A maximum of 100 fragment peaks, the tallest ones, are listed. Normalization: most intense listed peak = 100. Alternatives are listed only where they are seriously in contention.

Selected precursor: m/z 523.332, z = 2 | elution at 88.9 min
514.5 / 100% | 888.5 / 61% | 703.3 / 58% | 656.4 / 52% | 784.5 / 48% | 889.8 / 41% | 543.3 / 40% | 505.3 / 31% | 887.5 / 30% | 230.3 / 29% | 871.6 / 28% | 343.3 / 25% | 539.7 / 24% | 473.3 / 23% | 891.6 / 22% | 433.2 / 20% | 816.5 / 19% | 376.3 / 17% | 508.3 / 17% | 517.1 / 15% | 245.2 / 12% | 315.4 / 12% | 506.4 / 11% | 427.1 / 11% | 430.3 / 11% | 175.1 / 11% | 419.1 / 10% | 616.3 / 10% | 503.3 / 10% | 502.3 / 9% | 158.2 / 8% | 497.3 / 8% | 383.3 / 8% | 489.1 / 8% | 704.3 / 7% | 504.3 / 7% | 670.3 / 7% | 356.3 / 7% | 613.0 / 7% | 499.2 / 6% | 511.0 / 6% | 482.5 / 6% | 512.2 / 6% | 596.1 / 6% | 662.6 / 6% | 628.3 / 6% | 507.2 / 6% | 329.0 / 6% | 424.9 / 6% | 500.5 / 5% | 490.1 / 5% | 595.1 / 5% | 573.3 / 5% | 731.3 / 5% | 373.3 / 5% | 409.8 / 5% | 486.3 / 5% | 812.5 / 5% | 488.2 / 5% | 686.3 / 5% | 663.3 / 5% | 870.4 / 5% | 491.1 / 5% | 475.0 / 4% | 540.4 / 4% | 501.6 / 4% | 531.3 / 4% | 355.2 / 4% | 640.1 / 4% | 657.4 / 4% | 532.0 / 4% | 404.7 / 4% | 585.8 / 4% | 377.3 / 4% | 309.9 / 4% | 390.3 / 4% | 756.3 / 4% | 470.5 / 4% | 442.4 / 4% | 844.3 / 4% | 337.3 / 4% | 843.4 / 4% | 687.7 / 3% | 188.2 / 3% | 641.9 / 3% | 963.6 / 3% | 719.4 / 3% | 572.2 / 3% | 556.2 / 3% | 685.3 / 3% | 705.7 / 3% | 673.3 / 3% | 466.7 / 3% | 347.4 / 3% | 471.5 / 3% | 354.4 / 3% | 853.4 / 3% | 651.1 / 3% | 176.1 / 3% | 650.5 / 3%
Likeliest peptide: (+229.16)-LSLLQSR
Match probability: 99%
Alternatives: none
Modified residues: a TMT 6/10/11-plex tag on the N-terminus; Matched intensity: 38%; Cleavages seen: 6 of 6; Protein match: Ubiquitin-activating enzyme E1 1 (PAPYR_7259, A0ABQ8UDI7); Protein positions: 1150-1156; Organism: Paratrimastix pyriformis; Observed mass: 1044.649 Da
Labelled peaks:
m/z 158.2: y1-17
m/z 175.1: y1
m/z 245.2: y2-17
m/z 343.3: b1
m/z 390.3: y3
m/z 430.3: b2
m/z 486.3: y4-17
m/z 503.3: y4
m/z 514.5: p-18^2+
m/z 543.3: b3
m/z 616.3: y5
m/z 656.4: b4
m/z 657.4: b4 iso1
m/z 685.3: y6-18
m/z 703.3: y6
m/z 704.3: y6 iso1
m/z 784.5: b5
m/z 871.6: b6

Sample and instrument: The sample originates from Paratrimastix pyriformis. Proteolytic enzyme: trypsin. Recorded with CID fragmentation (instrument: Orbitrap Fusion). Expect fragment mass errors of up to 0.5 m/z.